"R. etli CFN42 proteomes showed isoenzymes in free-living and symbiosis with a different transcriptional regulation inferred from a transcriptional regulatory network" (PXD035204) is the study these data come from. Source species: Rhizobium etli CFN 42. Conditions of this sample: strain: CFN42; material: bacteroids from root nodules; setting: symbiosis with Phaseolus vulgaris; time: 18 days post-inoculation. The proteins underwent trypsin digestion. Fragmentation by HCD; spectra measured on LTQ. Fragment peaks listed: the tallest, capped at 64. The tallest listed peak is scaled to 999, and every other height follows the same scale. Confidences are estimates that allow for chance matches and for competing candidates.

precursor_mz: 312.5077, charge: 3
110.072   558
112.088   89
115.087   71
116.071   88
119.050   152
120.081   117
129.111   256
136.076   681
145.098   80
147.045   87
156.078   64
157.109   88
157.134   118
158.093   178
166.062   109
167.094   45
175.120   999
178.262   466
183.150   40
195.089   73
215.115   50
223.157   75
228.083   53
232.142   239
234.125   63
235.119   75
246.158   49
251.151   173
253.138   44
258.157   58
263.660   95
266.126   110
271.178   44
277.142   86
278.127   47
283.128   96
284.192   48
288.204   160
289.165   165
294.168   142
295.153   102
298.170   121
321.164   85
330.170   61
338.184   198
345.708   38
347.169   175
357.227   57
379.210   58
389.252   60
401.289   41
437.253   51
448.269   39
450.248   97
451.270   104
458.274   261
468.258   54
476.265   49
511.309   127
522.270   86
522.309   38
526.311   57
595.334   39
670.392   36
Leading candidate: AGHPLLDGR (near certain)
Theoretical neutral mass: 934.4985 Da | Precursor mass error: +3.0 ppm | Matched intensity: 32% | Organism: Rhizobium etli | Residues the ladder does not order: A1-H3, P4-L5
Identified fragments:
110.07: immonium H
112.09: immonium R-NH3
157.11: y1-H2O
158.09: y1-NH3
175.12: y1
215.12: y2-NH3
232.14: y2
266.13: b3
347.17: y3
448.27: a5
468.26: p²⁺
476.27: b5
670.39: y6